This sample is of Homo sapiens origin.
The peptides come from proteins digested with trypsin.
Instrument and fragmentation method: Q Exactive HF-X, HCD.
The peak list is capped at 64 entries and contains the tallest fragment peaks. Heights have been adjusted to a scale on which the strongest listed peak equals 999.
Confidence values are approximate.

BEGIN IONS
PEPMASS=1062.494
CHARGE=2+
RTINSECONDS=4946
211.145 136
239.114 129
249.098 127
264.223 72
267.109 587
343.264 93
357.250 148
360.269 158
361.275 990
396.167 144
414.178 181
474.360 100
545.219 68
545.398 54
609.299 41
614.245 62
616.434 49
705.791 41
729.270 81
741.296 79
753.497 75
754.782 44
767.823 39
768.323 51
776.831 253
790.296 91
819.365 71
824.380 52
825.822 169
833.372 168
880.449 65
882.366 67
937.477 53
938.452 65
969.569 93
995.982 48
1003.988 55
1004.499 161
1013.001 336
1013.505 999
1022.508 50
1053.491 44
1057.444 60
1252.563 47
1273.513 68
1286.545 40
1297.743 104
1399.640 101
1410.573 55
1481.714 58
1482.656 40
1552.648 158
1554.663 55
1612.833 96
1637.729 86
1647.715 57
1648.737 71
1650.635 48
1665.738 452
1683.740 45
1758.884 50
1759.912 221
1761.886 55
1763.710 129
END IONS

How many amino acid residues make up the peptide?
18 residues.

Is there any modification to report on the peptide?
Yes, record phosphorylation on S5 and a SILAC label on K18.

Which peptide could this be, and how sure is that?
HEFMS[+79.9663]DTNLSEHAAIPLK[+4.0251]
Assignment confidence: 0.98

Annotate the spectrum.
y(2)+ = 264.223, y(3)+ = 361.275, y(4)+ = 474.360, y(5)+ = 545.398, y(6)+ = 616.434, y(7)+ = 753.497, y(9)+ = 969.569, y(12)+ = 1297.743, b(2)+ = 267.109, b(3)+ = 414.178, b(4)+ = 545.219, b(12)++ = 754.782, b(13)++ = 790.296, b(14)+ = 1650.635, b(14)++ = 825.822, b(15)+ = 1763.710, b(15)++ = 882.366, y(3)-H2O+ = 343.264, y(15)-H3PO4+ = 1612.833, y(16)-H3PO4+ = 1759.912, y(16)-H3PO4++ = 880.449, b(2)-H2O+ = 249.098, b(3)-H2O+ = 396.167, b(5)-H3PO4+ = 614.245, b(6)-H3PO4+ = 729.270, b(9)-H3PO4+ = 1057.444, b(11)-H3PO4+ = 1273.513, b(12)-H3PO4+ = 1410.573, b(12)-H3PO4++ = 705.791, b(14)-H3PO4+ = 1552.648, b(14)-H3PO4++ = 776.831, b(15)-H3PO4+ = 1665.738, b(15)-H3PO4++ = 833.372, a(2)+ = 239.114, p-H3PO4++ = 1013.505, p-H2O++ = 1053.491, int. IP = 211.145

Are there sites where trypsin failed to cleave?
The peptide contains none.

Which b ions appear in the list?
b2, b3, b4, b12, b13, b14 and b15.